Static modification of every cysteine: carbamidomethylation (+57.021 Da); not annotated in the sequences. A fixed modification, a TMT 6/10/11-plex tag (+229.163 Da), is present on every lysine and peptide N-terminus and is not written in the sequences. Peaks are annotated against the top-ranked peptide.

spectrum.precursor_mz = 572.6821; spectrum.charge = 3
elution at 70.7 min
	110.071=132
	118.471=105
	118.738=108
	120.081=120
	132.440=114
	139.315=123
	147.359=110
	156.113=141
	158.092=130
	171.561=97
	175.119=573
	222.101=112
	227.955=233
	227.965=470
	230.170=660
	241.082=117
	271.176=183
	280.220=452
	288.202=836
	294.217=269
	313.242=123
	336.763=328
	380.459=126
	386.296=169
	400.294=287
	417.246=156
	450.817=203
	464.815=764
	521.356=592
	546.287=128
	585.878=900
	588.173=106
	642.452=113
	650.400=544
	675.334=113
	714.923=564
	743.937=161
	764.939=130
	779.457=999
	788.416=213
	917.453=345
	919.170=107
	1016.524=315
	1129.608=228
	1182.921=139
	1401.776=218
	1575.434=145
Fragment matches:
158.092 → y1-17
175.119 → y1
230.170 → intact tag
271.176 → y2-17
288.202 → y2
294.217 → b1^2
400.294 → b3^2
417.246 → y3
464.815 → b4^2
521.356 → b5^2
546.287 → y4
585.878 → b6^2
650.400 → b7^2
675.334 → y5
714.923 → b8^2
788.416 → y6
917.453 → y7
1016.524 → y8
1129.608 → y9
Candidate sequences:
  KIVELEEELR | 99%
Molecular formula: C71[13C]8H136N16[15N]2O23
Calculated mass: 1715.0235 Da
Precursor error: +0.6 ppm
Explained intensity: 59%
Cleavages seen: 9 of 9
Observed mass: 1715.024 Da
Stretches of unproven order: none

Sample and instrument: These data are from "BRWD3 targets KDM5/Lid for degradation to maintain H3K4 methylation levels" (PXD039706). Species sampled: Drosophila melanogaster. Conditions of this sample: material: embryos; time: 18-24 h after egg laying; extract: anti-HA immunoprecipitation; mixed conditions: BRWD3-HA IP and Oregon-R control IP, 3 replicates each. Protease for the digest: trypsin. The mass spectrometer used was Orbitrap Fusion, with HCD as the fragmentation method.